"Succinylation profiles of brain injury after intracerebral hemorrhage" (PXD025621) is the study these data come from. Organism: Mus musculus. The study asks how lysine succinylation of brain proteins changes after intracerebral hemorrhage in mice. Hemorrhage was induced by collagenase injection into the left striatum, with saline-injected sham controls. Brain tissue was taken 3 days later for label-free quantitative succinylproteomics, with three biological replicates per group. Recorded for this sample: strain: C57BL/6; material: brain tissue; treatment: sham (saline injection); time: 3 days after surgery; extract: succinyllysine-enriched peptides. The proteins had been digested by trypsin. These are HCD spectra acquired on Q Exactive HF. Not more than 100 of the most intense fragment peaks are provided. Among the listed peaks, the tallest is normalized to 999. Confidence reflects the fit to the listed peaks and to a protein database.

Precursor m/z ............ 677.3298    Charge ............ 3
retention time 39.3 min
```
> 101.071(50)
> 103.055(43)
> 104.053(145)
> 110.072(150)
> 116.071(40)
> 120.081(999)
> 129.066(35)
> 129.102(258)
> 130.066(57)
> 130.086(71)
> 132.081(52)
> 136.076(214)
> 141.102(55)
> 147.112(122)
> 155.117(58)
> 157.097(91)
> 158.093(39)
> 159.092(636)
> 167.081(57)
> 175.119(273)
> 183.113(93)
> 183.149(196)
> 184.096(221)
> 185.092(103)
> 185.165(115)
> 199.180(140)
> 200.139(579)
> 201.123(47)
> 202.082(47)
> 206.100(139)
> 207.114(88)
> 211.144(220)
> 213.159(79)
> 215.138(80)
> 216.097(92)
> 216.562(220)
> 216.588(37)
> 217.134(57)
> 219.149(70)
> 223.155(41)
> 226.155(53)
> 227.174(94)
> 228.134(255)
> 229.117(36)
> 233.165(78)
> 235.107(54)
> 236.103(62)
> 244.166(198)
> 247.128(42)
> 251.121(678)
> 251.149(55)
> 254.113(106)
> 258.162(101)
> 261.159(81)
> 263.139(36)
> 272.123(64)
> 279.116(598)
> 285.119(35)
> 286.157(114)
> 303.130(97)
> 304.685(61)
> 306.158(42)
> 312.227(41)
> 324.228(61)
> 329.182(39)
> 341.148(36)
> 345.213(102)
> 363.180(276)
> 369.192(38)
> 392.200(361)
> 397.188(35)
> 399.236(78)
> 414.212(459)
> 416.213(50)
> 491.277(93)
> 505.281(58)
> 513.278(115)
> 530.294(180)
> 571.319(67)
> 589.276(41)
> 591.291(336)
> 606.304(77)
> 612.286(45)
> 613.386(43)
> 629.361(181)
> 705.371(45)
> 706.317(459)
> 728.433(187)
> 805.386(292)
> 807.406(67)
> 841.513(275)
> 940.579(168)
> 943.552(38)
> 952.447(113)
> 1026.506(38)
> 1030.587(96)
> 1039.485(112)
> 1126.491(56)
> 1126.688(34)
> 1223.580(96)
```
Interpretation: MFLITNSPSSFVDK(succ)GMR
Chance of being right: 99%
PTMs: succinylation on K14; Formula: C89H140N22O28S2; Precursor mass error: +1.3 ppm; Intensity explained: 39%; Order not fixed by the main ion series: M1-F2, T5-S7, P8-S9
Fragment assignments: y1 175.119, y2 306.158, y3 363.180, y4 591.291, y5 706.317, y6 805.386, y7 952.447, y8 1039.485, y10 1223.580, y10++ 612.286, b2 279.116, b3 392.200, b4 505.281, b7 807.406, y1-NH3 158.093, a2 251.121, internal SPS-H2O 254.113, internal SPS 272.123, internal TNS-H2O 285.119, internal TNS 303.130, internal ITN 329.182, internal ITNS 416.213, Imm-M 104.053, Imm-F 120.081
Probably co-isolated: NLWVLVVGQTPK/2 at m/z 677.40, with y1 147.112, b2 228.134, y2 244.166, y3 345.213, b3 414.212, b4 513.278, y5 530.294, y6 629.361, y7 728.433, y8 841.513, y9 940.579